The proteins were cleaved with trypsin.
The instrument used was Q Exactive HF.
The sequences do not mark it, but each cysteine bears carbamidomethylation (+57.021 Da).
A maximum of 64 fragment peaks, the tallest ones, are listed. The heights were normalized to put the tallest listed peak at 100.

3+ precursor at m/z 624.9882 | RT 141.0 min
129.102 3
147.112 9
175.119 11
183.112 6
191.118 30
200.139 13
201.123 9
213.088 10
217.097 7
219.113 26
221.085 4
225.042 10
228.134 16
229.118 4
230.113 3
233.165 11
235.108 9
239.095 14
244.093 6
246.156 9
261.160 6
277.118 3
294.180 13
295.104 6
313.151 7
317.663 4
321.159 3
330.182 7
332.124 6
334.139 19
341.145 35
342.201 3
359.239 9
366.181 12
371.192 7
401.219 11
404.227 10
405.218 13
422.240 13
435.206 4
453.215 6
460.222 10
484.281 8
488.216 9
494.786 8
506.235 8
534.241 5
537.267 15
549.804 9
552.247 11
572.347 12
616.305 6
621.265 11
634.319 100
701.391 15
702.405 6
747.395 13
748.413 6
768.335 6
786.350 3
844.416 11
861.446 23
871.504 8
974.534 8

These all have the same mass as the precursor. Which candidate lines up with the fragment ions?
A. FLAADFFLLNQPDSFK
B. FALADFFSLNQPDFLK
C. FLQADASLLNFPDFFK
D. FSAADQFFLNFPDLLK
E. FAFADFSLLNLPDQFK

Answer: E

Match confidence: near certain, 99%
Assignments: 129.102 is y1-H2O | 147.112 is y1 | 183.112 is internal SL-H2O | 191.118 is a2 | 200.139 is internal LN-CO | 201.123 is internal SL | 213.088 is internal PD | 217.097 is internal FS-H2O | 219.113 is b2 | 228.134 is internal LN | 235.108 is internal FS | 244.093 is internal DQ | 294.180 is y2 | 317.663 is y5 2+ | 334.139 is internal FAD | 341.145 is internal PDQ | 366.181 is b3 | 404.227 is y3-H2O | 405.218 is y3-NH3 | 422.240 is y3 | 488.216 is internal PDQF | 534.241 is b5-H2O | 537.267 is y4 | 552.247 is b5 | 616.305 is y5-H2O | 634.319 is y5 | 747.395 is y6 | 768.335 is b7-H2O | 786.350 is b7 | 844.416 is y7-NH3 | 861.446 is y7 | 974.534 is y8
Probably co-isolated: AALDLIFEEGLENVIAR/3 at m/z 625.01, with 175.119 is y1 | 246.156 is y2 | 359.239 is y3 | 371.192 is b4 | 572.347 is y5 | 701.391 is y6 | 871.504 is y8